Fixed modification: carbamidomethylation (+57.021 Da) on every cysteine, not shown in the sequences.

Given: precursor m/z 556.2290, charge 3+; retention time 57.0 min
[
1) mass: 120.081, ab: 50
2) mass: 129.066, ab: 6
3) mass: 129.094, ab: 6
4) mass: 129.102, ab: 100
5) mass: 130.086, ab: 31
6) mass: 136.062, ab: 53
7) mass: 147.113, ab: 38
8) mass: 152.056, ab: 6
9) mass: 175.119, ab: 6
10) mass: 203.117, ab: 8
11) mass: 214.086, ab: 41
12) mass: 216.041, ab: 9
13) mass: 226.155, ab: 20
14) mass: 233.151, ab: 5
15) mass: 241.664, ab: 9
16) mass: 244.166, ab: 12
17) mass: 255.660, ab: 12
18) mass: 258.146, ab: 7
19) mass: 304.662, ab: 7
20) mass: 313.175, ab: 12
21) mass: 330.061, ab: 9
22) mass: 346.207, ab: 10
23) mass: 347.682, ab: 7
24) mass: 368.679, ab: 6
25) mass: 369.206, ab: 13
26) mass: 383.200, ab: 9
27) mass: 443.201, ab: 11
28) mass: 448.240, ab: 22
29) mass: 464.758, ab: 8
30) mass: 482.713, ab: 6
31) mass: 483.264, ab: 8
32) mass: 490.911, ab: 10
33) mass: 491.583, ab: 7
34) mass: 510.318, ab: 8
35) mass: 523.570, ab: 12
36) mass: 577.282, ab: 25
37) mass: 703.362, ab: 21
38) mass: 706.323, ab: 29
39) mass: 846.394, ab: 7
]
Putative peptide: KRGS(+79.97)VDS(+79.97)AEEATEK
Estimated confidence: 0.90
Could also be: -
Formula: C60H105N19O32P2; Calculated monoisotopic mass: 1665.6648 Da; Error: +0.2 ppm; Matched intensity: 46%; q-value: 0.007; Source protein: Desumoylating isopeptidase 1 homolog (F36D4.5, H2KZK4); Protein positions: 188-201; Precursor neutral mass: 1665.665 Da
Marked peaks: 129.10 (y1-H2O+); 147.11 (y1+); 130.09 (y1-NH3+); 706.32 (y6+); 577.28 (y5+); 448.24 (y4+); 523.57 (parent-H3PO4+++); 313.18 (b6-H3PO4++); 255.66 (b5-H3PO4++); 510.32 (b5-H3PO4+); 258.15 (y2-H2O+); 846.39 (y8-H3PO4+)

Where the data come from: In terms of species, the sample is from Caenorhabditis elegans. The peptides result from digestion with trypsin. The instrument in this experiment was Q Exactive HF; ions were fragmented by HCD.